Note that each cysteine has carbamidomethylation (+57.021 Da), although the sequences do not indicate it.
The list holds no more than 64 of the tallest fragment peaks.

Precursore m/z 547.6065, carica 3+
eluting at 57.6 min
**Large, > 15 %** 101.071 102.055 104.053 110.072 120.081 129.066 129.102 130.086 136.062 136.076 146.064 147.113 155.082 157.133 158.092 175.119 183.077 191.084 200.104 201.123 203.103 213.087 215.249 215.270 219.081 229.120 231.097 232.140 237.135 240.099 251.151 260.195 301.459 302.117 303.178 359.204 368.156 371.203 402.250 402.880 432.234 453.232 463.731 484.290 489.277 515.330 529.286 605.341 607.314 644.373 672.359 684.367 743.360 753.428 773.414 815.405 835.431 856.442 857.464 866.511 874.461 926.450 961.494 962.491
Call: AQEQQLQMAELHSK
Confidence: strong, 90%
Could also be: n/a
Calculated mass: 1639.7988 Da
Precursor error: -0.7 ppm
Bonds covered: 6 of 13
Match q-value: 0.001
From protein: Ribosome-binding protein 1 (RRBP1, A0A0B8RVJ1)
Organism: Sus scrofa
Residues the ladder does not order: A1-Q2, E3-Q7, A9-E10, H12-S13
Peak assignments: imm. Q (101.07) | imm. E (102.06) | imm. M (104.05) | imm. H (110.07) | y1-H2O (129.10) | y1-NH3 (130.09) | y1 (147.11) | b2-NH3 (183.08) | b2 (200.10) | y3 (371.20) | y4 (484.29) | y6 (684.37) | y7 (815.41)

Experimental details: In terms of species, the sample is from Sus scrofa domesticus. Cleaved with trypsin. Instrument = Q Exactive HF; fragmentation = HCD.